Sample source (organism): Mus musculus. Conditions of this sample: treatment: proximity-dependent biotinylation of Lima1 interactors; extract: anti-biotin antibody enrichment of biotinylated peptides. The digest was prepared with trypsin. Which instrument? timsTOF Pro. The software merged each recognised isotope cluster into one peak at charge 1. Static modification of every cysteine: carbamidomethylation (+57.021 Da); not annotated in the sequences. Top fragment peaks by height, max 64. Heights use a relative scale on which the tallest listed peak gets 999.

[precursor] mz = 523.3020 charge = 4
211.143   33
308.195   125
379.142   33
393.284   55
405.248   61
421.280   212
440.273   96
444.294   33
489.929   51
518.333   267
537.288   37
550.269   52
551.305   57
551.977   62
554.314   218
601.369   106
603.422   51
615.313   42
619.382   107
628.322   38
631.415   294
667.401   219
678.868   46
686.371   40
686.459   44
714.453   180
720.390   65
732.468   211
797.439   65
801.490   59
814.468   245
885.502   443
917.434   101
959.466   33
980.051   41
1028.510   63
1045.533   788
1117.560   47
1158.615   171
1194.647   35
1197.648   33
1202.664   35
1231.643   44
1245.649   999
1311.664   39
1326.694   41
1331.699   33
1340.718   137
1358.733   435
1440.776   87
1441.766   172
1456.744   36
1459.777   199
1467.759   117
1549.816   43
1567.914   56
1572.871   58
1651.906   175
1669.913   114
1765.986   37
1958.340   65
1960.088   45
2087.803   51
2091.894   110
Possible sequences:
1. LPPLPLTLSLCAFLNHRK | 0.98
Modifications: only the fixed ones | Explained intensity: 79% | From protein: Mitochondrial import receptor subunit TOM40 homolog (Tomm40, Q9QYA2) | Organism: Mus musculus | Neutral mass: 2089.179 Da | Order not shown by the fragments: L1-P2, H16-K18
Identified fragments:
ion	m/z
b2+	211.143
b3+	308.195
internal-CAF	379.142
a4+	393.284
internal-PPLP	405.248
b4+	421.280
y3+	440.273
b5+	518.333
y4-NH3+	537.288
y4+	554.314
a6+	603.422
internal-PPLPLT	619.382
b6+	631.415
y5+	667.401
b7-H2O+	714.453
b7+	732.468
y6-NH3+	797.439
y6+	814.468
y7+	885.502
y17-H2O++	980.051
y8-NH3+	1028.510
y8+	1045.533
y9+	1158.615
y10+	1245.649
y11-H2O+	1340.718
y11+	1358.733
y12-H2O+	1441.766
y12+	1459.777
y13+	1572.871
y14-H2O+	1651.906
y14+	1669.913
y15-NH3+	1765.986
y17-NH3+	1960.088